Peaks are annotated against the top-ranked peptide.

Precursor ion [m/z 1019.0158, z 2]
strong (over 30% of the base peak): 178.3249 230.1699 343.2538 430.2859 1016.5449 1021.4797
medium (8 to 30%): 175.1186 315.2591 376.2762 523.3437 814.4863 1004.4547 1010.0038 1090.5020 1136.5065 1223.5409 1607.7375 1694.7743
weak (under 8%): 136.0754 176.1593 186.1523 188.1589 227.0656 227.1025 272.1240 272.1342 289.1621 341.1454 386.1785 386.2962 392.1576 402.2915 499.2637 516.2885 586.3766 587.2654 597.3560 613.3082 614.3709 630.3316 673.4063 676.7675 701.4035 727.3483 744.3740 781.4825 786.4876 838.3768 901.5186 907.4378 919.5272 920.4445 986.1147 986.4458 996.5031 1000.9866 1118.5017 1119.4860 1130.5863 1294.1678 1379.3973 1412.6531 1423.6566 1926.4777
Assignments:
175.1186,y1 +R
289.1621,y2 +N
516.2885,y4 +IN
630.3316,y5 +N
744.3740,y6 +N
907.4378,y7 +Y
1021.4797,y8 +N
1136.5065,y9 +N[Deamidated]
1223.5409,y10 +S
1423.6566,y12 +SL
1607.7375,y14 +PS
1694.7743,y15 +S
343.2538,b1 +[TMT6plex]-I
430.2859,b2 +S
614.3709,b4 +PS
701.4035,b5 +S
814.4863,b6 +L
901.5186,b7 +S
1016.5449,b8 +N[Deamidated]
1130.5863,b9 +N
272.1342,y2-NH3
386.1785,y3-NH3
499.2637,y4-NH3
613.3082,y5-NH3
727.3483,y6-NH3
1004.4547,y8-NH3
1119.4860,y9-NH3
315.2591,a1
402.2915,a2
586.3766,a4
673.4063,a5
786.4876,a6
1010.0038,precursor-H2O 2+
272.1240,int SPS
392.1576,int NYN
587.2654,int PSSLSN[Deamidated]
136.0754,immonium Y
230.1699,whole tag
Possible sequences:
1. [TMT6plex]-ISPSSLSN[Deamidated]NYNNINNR: 99%
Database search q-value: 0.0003; Protein's organism: Mus musculus; Neutral mass: 2036.017 Da

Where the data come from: Origin (species): Mus musculus. Sample conditions: strain: C57BL/6J; material: quadriceps muscle; extract: TiO2 phosphopeptide enrichment (acetyl-lysine flow-through); sex: male; mixed groups: young, aged, aged + Corylin, pooled reference. The proteins had been digested by trypsin. Source instrument: Orbitrap Fusion Lumos.